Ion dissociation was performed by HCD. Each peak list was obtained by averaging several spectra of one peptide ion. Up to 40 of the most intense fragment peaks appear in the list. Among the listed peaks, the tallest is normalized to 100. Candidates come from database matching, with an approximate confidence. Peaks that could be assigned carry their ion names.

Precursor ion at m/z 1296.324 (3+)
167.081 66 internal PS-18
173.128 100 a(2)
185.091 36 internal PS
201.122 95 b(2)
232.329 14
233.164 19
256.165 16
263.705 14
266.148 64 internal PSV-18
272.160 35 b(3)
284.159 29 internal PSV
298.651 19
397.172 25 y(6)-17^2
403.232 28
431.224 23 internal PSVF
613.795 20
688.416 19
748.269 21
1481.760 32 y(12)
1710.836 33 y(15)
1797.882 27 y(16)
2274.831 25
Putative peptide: TVAAPSVFIFPPSDEQLK[Hex]SGTASVVC[Carbamidomethyl]LLNNFYPR
Confidence: 60%